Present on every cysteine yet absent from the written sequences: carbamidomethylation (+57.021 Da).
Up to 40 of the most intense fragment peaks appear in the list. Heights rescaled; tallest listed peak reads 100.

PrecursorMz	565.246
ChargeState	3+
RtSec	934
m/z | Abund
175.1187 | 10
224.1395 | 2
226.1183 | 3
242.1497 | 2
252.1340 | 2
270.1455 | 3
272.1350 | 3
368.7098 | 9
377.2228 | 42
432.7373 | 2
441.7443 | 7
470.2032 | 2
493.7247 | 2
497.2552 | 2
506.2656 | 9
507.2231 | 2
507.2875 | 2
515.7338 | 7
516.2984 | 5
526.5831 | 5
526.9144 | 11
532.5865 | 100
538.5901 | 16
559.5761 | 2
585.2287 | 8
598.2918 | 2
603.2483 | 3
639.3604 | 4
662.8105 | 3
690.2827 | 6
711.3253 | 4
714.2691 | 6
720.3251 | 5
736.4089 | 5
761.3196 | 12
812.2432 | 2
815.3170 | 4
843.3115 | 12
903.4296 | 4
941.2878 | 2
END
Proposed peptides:
1) RDES(ph)DEEPPRVER | secure, 99%
Theoretical neutral mass: 1692.7105 Da | Bond coverage: 5 of 12 | Order not shown by the fragments: R1-D2, E3-D5, P8-E12
Annotation: y1 +R = 175.1187; y6 2+ = 377.2228; y7 2+ +E = 441.7443; y8 2+ +E = 506.2656; b2 +RD = 272.1350; b6 = 812.2432; b7 +E = 941.2878; y5-NH3 = 639.3604; y6-NH3 = 736.4089; y6-NH3 2+ = 368.7098; y7-H2O 2+ = 432.7373; y8-H2O 2+ = 497.2552; y10-H3PO4 2+ = 598.2918; y11-H3PO4 2+ = 662.8105; y12-H3PO4 2+ = 720.3251; b4-H3PO4 = 470.2032; b5-H3PO4 = 585.2287; b6-H3PO4 = 714.2691; b7-H3PO4 = 843.3115; b12-H3PO4 2+ = 711.3253; precursor-H3PO4 3+ = 532.5865; precursor-NH3 3+ = 559.5761

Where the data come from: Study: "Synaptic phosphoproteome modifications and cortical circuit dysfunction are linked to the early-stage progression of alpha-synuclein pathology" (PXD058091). The sample under study is from Mus musculus. Experimental condition: strain: C57; material: sensorimotor cortex homogenate; treatment: monomeric alpha-synuclein (control); time: 3 months post-injection; extract: phosphopeptide enrichment (PolyMAC). enzyme=trypsin. How were the spectra acquired? On Orbitrap Fusion Lumos, using HCD.